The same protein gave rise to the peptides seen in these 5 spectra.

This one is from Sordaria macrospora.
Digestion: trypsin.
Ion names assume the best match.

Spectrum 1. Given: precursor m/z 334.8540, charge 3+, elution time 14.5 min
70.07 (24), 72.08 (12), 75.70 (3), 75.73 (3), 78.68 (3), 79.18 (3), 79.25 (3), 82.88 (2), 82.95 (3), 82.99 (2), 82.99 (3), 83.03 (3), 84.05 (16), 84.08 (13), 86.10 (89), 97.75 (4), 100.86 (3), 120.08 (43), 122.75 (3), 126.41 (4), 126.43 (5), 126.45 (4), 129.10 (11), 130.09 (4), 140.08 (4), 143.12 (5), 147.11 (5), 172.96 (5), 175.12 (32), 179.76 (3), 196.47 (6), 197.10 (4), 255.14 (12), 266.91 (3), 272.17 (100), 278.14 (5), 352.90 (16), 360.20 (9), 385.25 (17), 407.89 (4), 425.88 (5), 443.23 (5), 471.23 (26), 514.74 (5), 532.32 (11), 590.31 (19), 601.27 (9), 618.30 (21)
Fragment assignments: 70.07 -> P immonium | 84.05 -> E-H2O immonium | 86.10 -> L/I immonium | 120.08 -> F immonium | 175.12 -> y1+ | 197.10 -> b2-NH3+ | 255.14 -> y2-NH3+ | 272.17 -> y2+ | 385.25 -> y3+ | 471.23 -> b4+ | 532.32 -> y4+ | 590.31 -> a5+ | 601.27 -> b5-NH3+ | 618.30 -> b5+
Candidates:
#1 GREQFLPR 98%

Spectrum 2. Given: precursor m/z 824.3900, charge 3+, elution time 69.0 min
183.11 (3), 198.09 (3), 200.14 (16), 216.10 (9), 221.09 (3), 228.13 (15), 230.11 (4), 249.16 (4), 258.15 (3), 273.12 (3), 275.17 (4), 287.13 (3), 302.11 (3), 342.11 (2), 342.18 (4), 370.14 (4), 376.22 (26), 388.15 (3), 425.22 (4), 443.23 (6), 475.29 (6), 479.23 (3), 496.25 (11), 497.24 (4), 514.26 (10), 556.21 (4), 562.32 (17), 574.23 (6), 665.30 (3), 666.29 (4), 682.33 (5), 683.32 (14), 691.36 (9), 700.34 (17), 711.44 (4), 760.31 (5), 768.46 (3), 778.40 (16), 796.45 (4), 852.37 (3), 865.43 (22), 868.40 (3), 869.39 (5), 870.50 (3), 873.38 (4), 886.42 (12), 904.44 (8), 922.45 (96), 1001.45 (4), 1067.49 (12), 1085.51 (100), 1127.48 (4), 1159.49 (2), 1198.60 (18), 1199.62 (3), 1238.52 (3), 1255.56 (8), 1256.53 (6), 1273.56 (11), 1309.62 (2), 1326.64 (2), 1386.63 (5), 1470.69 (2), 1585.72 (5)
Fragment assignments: 198.09 -> internal NT-H2O | 200.14 -> a2+ | 216.10 -> internal NT | 221.09 -> internal YG | 228.13 -> b2+ | 230.11 -> internal TQ | 258.15 -> y2-NH3+ | 273.12 -> internal GSQ | 275.17 -> y2+ | 287.13 -> internal NTA | 302.11 -> internal WD | 342.18 -> b3+ | 376.22 -> y3+ | 388.15 -> internal DGSQ | 425.22 -> b4-H2O+ | 443.23 -> b4+ | 475.29 -> y4+ | 496.25 -> b5-H2O+ | 497.24 -> b5-NH3+ | 514.26 -> b5+ | 562.32 -> y5+ | 682.33 -> b6-H2O+ | 683.32 -> b6-NH3+ | 691.36 -> y6+ | 700.34 -> b6+ | 778.40 -> y7+ | 865.43 -> y8+ | 868.40 -> b7-H2O+ | 869.39 -> b7-NH3+ | 886.42 -> b7+ | 904.44 -> y9-H2O+ | 922.45 -> y9+ | 1001.45 -> b8+ | 1067.49 -> y10-H2O+ | 1085.51 -> y10+ | 1127.48 -> b10-H2O+ | 1198.60 -> y11+ | 1255.56 -> b11-H2O+ | 1256.53 -> b11-NH3+ | 1273.56 -> b11+ | 1309.62 -> y12-NH3+ | 1386.63 -> b12+
Candidates:
#1 NLNTAWWDGSQIYGSSESVTQK 99%

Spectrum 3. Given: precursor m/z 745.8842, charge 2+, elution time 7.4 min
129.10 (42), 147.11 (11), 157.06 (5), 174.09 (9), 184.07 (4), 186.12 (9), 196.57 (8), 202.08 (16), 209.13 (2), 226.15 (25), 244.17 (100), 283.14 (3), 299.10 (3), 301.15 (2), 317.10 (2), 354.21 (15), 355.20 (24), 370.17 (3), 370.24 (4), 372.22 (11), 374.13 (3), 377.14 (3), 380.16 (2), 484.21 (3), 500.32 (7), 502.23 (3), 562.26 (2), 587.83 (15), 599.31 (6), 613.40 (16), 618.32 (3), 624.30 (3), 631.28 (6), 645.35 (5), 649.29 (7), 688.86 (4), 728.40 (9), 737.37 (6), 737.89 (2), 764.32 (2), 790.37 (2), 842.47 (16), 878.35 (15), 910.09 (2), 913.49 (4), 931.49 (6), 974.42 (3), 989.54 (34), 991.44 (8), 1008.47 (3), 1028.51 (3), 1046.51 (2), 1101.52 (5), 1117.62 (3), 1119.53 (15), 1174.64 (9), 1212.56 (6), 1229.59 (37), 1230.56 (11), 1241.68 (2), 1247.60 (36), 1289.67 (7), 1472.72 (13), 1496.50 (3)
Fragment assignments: 129.10 -> y1-H2O+ | 147.11 -> y1+ | 174.09 -> a2+ | 184.07 -> b2-H2O+ | 186.12 -> internal GK | 202.08 -> b2+ | 226.15 -> y2-H2O+ | 244.17 -> y2+ | 299.10 -> b3-H2O+ | 301.15 -> internal DGK | 317.10 -> b3+ | 354.21 -> y3-H2O+ | 355.20 -> y3-NH3+ | 370.24 -> internal LKQ | 372.22 -> y3+ | 374.13 -> b4+ | 377.14 -> internal FND | 484.21 -> b5-H2O+ | 500.32 -> y4+ | 502.23 -> b5+ | 587.83 -> y10++ | 613.40 -> y5+ | 624.30 -> b11++ | 631.28 -> b6-H2O+ | 645.35 -> y11++ | 649.29 -> b6+ | 688.86 -> y12++ | 737.37 -> p-NH3++ | 842.47 -> y7+ | 878.35 -> b8+ | 974.42 -> b9-NH3+ | 989.54 -> y8+ | 991.44 -> b9+ | 1101.52 -> b10-H2O+ | 1117.62 -> y9+ | 1119.53 -> b10+ | 1174.64 -> y10+ | 1229.59 -> b11-H2O+ | 1230.56 -> b11-NH3+ | 1247.60 -> b11+ | 1289.67 -> y11+
Candidates:
#1 NSDGKFNDLKQPK 99%

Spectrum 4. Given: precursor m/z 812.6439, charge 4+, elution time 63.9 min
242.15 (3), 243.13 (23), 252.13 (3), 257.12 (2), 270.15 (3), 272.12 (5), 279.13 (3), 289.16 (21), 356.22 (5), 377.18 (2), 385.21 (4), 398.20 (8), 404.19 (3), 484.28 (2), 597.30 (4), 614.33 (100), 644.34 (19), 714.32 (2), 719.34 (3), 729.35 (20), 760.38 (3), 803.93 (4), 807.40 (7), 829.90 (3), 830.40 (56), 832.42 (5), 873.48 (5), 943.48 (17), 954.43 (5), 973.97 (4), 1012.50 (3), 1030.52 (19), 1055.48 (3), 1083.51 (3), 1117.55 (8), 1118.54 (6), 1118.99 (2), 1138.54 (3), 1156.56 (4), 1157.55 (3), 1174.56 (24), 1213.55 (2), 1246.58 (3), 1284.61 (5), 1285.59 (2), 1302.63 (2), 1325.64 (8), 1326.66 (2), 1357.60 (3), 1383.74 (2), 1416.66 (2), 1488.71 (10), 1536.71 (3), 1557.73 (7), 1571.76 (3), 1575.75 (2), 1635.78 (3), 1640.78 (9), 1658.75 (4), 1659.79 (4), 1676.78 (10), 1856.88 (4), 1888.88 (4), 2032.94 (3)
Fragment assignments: 242.15 -> internal LQ | 243.13 -> b2+ | 252.13 -> internal PTA-H2O | 257.12 -> internal QQ | 270.15 -> internal PTA | 289.16 -> y2+ | 356.22 -> b3+ | 398.20 -> internal PTAQ | 404.19 -> y3+ | 484.28 -> b4+ | 597.30 -> y5-NH3+ | 614.33 -> y5+ | 729.35 -> y6+ | 830.40 -> y7+ | 943.48 -> y8+ | 1012.50 -> y9-H2O+ | 1030.52 -> y9+ | 1117.55 -> y10+ | 1156.56 -> y11-H2O+ | 1157.55 -> y11-NH3+ | 1174.56 -> y11+ | 1284.61 -> y12-H2O+ | 1285.59 -> y12-NH3+ | 1302.63 -> y12+ | 1325.64 -> b11+ | 1488.71 -> b12+ | 1557.73 -> b13-H2O+ | 1571.76 -> y15+ | 1575.75 -> b13+ | 1676.78 -> b14+ | 1856.88 -> b16-H2O+
Candidates:
#1 IELQQYNLHDAYSTPTAQGSSITDPLDNR 99%

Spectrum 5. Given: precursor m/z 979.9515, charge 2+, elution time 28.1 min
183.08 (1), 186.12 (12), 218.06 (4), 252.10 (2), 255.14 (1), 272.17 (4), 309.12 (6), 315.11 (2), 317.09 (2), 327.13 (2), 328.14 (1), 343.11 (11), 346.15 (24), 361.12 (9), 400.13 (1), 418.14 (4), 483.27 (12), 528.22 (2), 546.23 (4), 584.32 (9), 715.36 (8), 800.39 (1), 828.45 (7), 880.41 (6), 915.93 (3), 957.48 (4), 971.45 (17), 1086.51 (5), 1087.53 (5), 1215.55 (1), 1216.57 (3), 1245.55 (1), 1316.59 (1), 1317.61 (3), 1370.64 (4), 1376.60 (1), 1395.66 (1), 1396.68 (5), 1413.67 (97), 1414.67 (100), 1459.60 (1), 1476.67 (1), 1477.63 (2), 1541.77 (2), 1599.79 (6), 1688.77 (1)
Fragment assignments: 183.08 -> b2-H2O+ | 186.12 -> internal GK | 218.06 -> internal C(cam)G | 255.14 -> y2-NH3+ | 272.17 -> y2+ | 343.11 -> b3-H2O+ | 346.15 -> internal C(cam)GK | 361.12 -> b3+ | 400.13 -> b4-H2O+ | 418.14 -> b4+ | 483.27 -> y4+ | 528.22 -> b5-H2O+ | 546.23 -> b5+ | 584.32 -> y5+ | 715.36 -> y6+ | 828.45 -> y7+ | 957.48 -> y8+ | 971.45 -> p-NH3++ | 1086.51 -> y9+ | 1215.55 -> y10+ | 1395.66 -> y12-H2O+ | 1413.67 -> y12+ | 1414.67 -> y12+ 13C | 1459.60 -> b13-NH3+ | 1541.77 -> y13+
Candidates:
#1 EAC(cam)GKPTEEELMTPNPR 99%

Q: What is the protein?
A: Heme peroxidase (SMACR_08010, A0A8S8ZUB8).

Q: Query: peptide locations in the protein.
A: IELQQYNLHDAYSTPTAQGSSITDPLDNR (73-101), NSDGKFNDLKQPK (108-120), EACGKPTEEELMTPNPR (135-151), NLNTAWWDGSQIYGSSESVTQK (235-256), GREQFLPR (272-279).

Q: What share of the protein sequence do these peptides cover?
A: Of the 418 residues in the protein, the peptides cover 89, or 21%.